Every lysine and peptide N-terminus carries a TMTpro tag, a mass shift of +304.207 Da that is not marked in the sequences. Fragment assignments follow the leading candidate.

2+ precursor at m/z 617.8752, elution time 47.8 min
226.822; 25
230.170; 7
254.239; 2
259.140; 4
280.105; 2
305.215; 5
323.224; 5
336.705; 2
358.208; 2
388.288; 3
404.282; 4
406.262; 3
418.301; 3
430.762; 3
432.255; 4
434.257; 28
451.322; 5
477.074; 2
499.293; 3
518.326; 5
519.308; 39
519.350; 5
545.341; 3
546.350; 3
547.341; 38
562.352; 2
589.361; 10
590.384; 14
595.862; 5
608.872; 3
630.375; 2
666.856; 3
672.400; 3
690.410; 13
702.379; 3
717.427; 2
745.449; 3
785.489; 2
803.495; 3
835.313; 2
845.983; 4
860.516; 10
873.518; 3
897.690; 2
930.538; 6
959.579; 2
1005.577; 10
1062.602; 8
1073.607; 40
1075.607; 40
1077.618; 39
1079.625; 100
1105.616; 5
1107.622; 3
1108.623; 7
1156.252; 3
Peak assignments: 432.255 [y4], 545.341 [y5 +I], 717.427 [y7 +AT], 873.518 [y9 +GV], 518.326 [b3 +GGV], 589.361 [b4 +A], 690.410 [b5 +T], 803.495 [b6 +I], 860.516 [b7 +G], 959.579 [b8 +V], 259.140 [y2-NH3], 358.208 [y3-NH3], 672.400 [b5-H2O], 785.489 [b6-H2O], 608.872 [prec-H2O 2+], 305.215 [intact tag]
Candidate peptides:
- GGVATIGVTR, probability 0.90
Chemical formula: C47[13C]7H96N14[15N]2O16
Calculated mass: 1233.7366 Da
Precursor error: -0.6 ppm
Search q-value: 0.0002

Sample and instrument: Cleavage enzyme: trypsin. Instrument | Orbitrap Fusion Lumos.